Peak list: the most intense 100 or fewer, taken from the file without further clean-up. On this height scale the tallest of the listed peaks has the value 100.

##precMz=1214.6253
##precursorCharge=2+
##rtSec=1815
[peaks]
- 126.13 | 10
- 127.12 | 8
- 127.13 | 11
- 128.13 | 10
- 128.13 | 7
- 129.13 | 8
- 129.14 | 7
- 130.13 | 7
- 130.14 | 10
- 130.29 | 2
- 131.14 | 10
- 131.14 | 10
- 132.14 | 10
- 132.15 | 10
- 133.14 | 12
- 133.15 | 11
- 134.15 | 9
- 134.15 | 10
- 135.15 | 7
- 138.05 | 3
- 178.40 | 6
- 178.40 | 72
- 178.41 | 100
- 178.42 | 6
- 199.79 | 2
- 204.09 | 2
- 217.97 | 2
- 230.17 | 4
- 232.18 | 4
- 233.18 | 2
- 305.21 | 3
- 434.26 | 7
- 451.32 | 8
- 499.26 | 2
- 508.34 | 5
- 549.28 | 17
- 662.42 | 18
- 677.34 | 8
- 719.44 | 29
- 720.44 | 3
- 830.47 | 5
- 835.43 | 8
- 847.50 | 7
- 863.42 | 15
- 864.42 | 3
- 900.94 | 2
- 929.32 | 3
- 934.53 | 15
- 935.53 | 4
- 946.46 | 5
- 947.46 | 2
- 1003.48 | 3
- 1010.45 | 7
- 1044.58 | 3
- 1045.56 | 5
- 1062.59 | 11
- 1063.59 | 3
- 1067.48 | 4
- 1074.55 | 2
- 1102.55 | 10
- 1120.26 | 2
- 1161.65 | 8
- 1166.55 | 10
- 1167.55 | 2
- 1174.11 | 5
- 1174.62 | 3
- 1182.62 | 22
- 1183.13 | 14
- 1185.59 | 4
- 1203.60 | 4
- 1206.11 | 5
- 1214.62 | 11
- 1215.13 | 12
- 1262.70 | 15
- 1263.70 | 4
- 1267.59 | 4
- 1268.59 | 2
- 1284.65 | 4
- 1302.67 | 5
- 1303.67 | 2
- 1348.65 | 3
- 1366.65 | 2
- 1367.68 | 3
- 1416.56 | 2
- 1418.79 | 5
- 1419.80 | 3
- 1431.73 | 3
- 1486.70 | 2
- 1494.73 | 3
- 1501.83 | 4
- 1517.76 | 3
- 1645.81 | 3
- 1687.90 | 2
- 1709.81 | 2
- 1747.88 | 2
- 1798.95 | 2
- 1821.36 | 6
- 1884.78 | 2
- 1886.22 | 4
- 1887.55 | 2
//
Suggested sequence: [TMTpro]-EDQWM[Oxidation]GVTVQSQGPGGK[TMTpro]
Chance of being right: 99%
Modifications: a TMTpro tag on the N-terminus, oxidation on M5 and a TMTpro tag on K17
Formula: C92[13C]14H168N24[15N]4O34S
Mass error: +0.4 ppm
Matched intensity: 67%
Backbone bonds with an ion: 15 of 16
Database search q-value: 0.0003
Protein: Integrin alpha-6 (ITGA6, P23229)
Position in protein: 111-127
Protein's organism: Homo sapiens
Precursor neutral mass: 2427.236 Da
Matched peaks:
451.32: y(1) +K[TMTpro]
508.34: y(2) +G
662.42: y(4) +PG
719.44: y(5) +G
847.50: y(6) +Q
934.53: y(7) +S
1062.59: y(8) +Q
1161.65: y(9) +V
1262.70: y(10) +T
1418.79: y(12) +GV
434.26: b(1) +[TMTpro]-E
549.28: b(2) +D
677.34: b(3) +Q
863.42: b(4) +W
1010.45: b(5) +M[Oxidation]
1067.48: b(6) +G
1166.55: b(7) +V
1267.59: b(8) +T
1366.65: b(9) +V
1494.73: b(10) +Q
1709.81: b(12) +SQ
830.47: y(6)-NH3
1044.58: y(8)-H2O
1045.56: y(8)-NH3
1501.83: y(13)-CH4SO
1687.90: y(14)-CH4SO
946.46: b(5)-CH4SO
1003.48: b(6)-CH4SO
1102.55: b(7)-CH4SO
1203.60: b(8)-CH4SO
1302.67: b(9)-CH4SO
1348.65: b(9)-H2O
1517.76: b(11)-CH4SO
1645.81: b(12)-CH4SO
835.43: a(4)
1182.62: precursor-CH4SO(2+)
1206.11: precursor-NH3(2+)
1214.62: precursor(2+)
305.21: whole tag
126.13: tag reporter
127.12: tag reporter
127.13: tag reporter
128.13: tag reporter
128.13: tag reporter
129.13: tag reporter
129.14: tag reporter
130.13: tag reporter
130.14: tag reporter
131.14: tag reporter
131.14: tag reporter
132.14: tag reporter
132.15: tag reporter
133.14: tag reporter
133.15: tag reporter
134.15: tag reporter
134.15: tag reporter
135.15: tag reporter
720.44: y(5)+i
864.42: b(4)+i
935.53: y(7)+i
947.46: b(5)-CH4SO+i
1063.59: y(8)+i
1167.55: b(7)+i
1183.13: precursor-CH4SO(2+)+i
1215.13: precursor(2+)+i
1263.70: y(10)+i
1268.59: b(8)+i
1303.67: b(9)-CH4SO+i
1419.80: y(12)+i

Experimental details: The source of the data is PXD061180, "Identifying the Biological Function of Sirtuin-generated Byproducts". The sample was sourced from Homo sapiens. Experimental condition: strain: HCT116; material: cell lysate; extract: soluble fraction after 48-58 °C heat gradient; multiplexed treatments: water control, O-acetyl-ADP-ribose, ADP-ribose, nicotinamide, NAD, AMP (1 mM each). Protease: trypsin. MS/MS on Orbitrap Fusion Lumos, fragmentation by HCD.